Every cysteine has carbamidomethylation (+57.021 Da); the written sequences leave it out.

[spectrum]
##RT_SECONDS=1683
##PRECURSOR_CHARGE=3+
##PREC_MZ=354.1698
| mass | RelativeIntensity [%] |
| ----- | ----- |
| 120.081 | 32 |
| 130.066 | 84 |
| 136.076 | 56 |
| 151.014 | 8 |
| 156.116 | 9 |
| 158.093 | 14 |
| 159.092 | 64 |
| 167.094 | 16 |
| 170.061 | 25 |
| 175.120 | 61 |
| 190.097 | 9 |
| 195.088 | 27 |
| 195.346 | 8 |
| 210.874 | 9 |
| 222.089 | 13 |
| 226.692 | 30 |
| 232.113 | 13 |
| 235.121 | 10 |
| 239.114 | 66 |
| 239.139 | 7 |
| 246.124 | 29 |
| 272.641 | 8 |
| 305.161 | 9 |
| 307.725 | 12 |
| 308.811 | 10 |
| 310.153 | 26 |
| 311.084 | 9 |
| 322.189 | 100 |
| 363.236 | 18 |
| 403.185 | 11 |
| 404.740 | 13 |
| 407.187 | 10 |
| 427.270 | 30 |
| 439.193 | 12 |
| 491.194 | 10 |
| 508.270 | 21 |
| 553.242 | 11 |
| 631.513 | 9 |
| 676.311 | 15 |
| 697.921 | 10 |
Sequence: THAENWFR (prob. 0.99)
Calculated monoisotopic mass: 1059.4886 Da; Mass error: -1.0 ppm; Explained intensity: 49%; Backbone bonds with an ion: 6 of 7; From protein: Zinc finger protein 512B (ZNF512B, Q96KM6); Residues the ladder does not order: T1-H2
Peak identities: 120.081 -> immonium F, 158.093 -> y_1-NH3, 159.092 -> immonium W, 175.120 -> y_1, 239.114 -> b_2, 246.124 -> y_3-NH3 2+, 305.161 -> y_2-NH3, 310.153 -> b_3, 322.189 -> y_2, 403.185 -> y_6-NH3 2+, 439.193 -> b_4, 508.270 -> y_3, 553.242 -> b_5

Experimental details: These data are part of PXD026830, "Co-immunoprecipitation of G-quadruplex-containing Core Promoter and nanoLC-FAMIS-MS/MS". Derived from Homo sapiens. Biotinylated G4-containing core promoter DNA on streptavidin beads incubated with HEK293T nuclear extract ± TMPyP4; on-bead two-step trypsin digestion in urea, C18 StageTip desalting; EASY-nLC Hypersil GOLD C18, 3 h gradient, Orbitrap Exploris 480 with FAIMS Pro. Sample conditions: strain: HEK293T; material: nuclear extract; extract: pull-down with biotinylated G4-containing core promoter DNA; treatment: vehicle (DMSO). For digestion, trypsin was used. Run on Orbitrap Exploris 480, fragmented with HCD.